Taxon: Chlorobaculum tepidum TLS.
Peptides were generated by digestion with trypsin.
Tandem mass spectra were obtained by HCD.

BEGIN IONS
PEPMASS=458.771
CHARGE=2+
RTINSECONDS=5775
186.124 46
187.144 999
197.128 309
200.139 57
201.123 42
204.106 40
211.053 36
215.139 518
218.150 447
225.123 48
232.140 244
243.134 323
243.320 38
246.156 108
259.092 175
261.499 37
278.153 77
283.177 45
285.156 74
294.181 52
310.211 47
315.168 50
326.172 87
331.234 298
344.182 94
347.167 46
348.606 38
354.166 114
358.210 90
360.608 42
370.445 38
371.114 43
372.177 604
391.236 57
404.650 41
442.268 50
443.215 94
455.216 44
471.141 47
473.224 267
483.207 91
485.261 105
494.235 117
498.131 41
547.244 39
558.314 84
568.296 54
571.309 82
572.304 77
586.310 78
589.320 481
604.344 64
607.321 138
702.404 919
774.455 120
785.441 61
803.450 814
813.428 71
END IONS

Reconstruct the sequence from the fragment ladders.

The precursor ion (m/z 458.771, charge 2+) has a neutral mass of 915.527 Da.

y ions read from the C-terminal end; the starting point is water plus a proton (19.018):
y2 218.150: +199.132 = a gap that fits A + K (order open)
y3 331.234: +113.084 = L/I
y5 589.320: +258.086 = a gap consistent with E + E
y6 702.404: +113.084 = L/I
y7 803.450: +101.046 = T
Last y ion to MH+: 113.08 = L/I

b-ion ladder, read starting at the N-terminus, from a single proton (1.007):
b2 215.139: +214.132 = a gap that fits L/I + T (order open)
b(n) 586.310: +371.171 = a gap that this step does not resolve
Between the last b ion and the whole peptide (MH+ - H2O): 312.21 = a gap consistent with R + R

Result: LTL[258.086 Da]L[199.132 Da], incomplete where a mass is shown. L is written for L/I.

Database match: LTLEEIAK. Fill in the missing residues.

- EE: calculated 258.085, observed 258.086
- AK: calculated 199.132, observed 199.132
Total: 915.528 Da calculated, 915.527 Da from the precursor.

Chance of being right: 99%
Assignments: [(187.14, "a2"), (197.13, "b2-H2O"), (200.14, "y2-H2O"), (201.12, "y2-NH3"), (215.14, "b2"), (218.15, "y2"), (225.12, "int(LE-H2O)"), (243.13, "int(LE)"), (259.09, "int(EE)"), (310.21, "b3-H2O"), (326.17, "int(TLE-H2O)"), (331.23, "y3"), (344.18, "int(TLE)"), (354.17, "int(LEE-H2O)"), (372.18, "int(LEE)"), (442.27, "y4-H2O"), (443.22, "int(EEIA)"), (473.22, "int(TLEE)"), (485.26, "int(LEEI)"), (558.31, "a5"), (568.30, "b5-H2O"), (571.31, "y5-H2O"), (586.31, "b5"), (589.32, "y5"), (702.40, "y6"), (785.44, "y7-H2O"), (803.45, "y7")]
Probable co-eluting peptide: NSLKEPVIFDGR (3+), giving y2 232.14, b3 315.17, y3 347.17, y4 494.24, b5 572.30, y5 607.32